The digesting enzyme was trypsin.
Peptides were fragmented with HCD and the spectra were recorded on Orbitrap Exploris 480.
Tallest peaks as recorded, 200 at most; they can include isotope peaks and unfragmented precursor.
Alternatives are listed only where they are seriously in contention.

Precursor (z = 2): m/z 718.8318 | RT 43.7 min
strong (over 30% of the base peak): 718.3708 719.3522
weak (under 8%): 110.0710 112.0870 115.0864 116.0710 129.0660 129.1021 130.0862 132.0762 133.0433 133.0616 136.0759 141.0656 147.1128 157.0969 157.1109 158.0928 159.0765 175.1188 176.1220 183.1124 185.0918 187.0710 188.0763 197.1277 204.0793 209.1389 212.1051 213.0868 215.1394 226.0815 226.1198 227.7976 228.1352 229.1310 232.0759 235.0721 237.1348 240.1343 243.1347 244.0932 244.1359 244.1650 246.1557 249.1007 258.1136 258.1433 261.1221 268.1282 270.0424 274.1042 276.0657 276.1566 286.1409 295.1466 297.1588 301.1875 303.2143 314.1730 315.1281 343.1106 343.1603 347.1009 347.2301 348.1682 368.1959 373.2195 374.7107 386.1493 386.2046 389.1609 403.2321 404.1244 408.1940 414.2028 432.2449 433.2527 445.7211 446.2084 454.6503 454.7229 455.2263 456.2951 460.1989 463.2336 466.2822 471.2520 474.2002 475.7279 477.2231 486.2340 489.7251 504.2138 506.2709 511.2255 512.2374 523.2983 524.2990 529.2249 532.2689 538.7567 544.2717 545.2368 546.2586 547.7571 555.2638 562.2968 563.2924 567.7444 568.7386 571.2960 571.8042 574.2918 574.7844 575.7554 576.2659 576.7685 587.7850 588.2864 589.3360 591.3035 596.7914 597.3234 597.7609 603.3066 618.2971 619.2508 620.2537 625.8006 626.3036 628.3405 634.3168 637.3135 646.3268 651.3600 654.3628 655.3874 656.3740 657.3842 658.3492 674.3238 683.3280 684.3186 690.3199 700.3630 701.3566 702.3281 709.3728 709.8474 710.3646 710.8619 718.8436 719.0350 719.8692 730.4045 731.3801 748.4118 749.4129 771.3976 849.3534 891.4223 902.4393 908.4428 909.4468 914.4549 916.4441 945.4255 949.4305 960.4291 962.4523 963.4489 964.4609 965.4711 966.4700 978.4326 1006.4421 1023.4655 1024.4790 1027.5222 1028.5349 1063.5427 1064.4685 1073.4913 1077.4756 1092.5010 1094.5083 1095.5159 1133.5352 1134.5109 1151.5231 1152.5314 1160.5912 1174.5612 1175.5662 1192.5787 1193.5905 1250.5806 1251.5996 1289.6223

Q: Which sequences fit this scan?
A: GEVGADC[Carbamidomethyl]PQGYKR
Posterior probability: 0.99
Close rivals: none

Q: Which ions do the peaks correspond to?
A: {"175.1188": "y1", "303.2143": "y2", "466.2822": "y3", "523.2983": "y4", "651.3600": "y5", "748.4118": "y6", "374.7107": "y6 2+", "908.4428": "y7", "454.7229": "y7 2+", "1023.4655": "y8", "512.2374": "y8 2+", "1094.5083": "y9", "547.7571": "y9 2+", "1151.5231": "y10", "576.2659": "y10 2+", "1250.5806": "y11", "625.8006": "y11 2+", "690.3199": "y12 2+", "187.0710": "b2", "286.1409": "b3", "343.1603": "b4", "414.2028": "b5", "529.2249": "b6", "158.0928": "y1-NH3", "506.2709": "y4-NH3", "731.3801": "y6-NH3", "891.4223": "y7-NH3", "446.2084": "y7-NH3 2+", "1006.4421": "y8-NH3", "1077.4756": "y9-NH3", "538.7567": "y9-H2O 2+", "1134.5109": "y10-NH3", "268.1282": "b3-H2O", "159.0765": "a2", "258.1433": "a3", "386.2046": "a5", "129.0660": "GA internal", "129.1021": "VG-CO internal", "157.0969": "VG internal", "226.1198": "PQ internal", "228.1352": "VGA internal", "244.0932": "GAD internal", "276.0657": "DC[Carbamidomethyl] internal", "347.1009": "ADC[Carbamidomethyl] internal", "386.1493": "C[Carbamidomethyl]PQ internal", "404.1244": "GADC[Carbamidomethyl] internal", "112.0870": "imm(R-NH3)", "133.0433": "imm(C(cam))", "136.0759": "imm(Y)", "176.1220": "y1 13C", "188.0763": "b2 13C", "455.2263": "y7 2+ 13C", "524.2990": "y4 13C", "576.7685": "y10 2+ 13C", "626.3036": "y11 2+ 13C", "749.4129": "y6 13C", "909.4468": "y7 13C", "1095.5159": "y9 13C", "1152.5314": "y10 13C"}

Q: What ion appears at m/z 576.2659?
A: m/z 576.2659 represents y10 2+, namely the last 10 residues (GADCPQGYKR), charge 2+.

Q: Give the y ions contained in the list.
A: y1, y2, y3, y4, y5, y6, y7, y8, y9, y10, y11 and y12.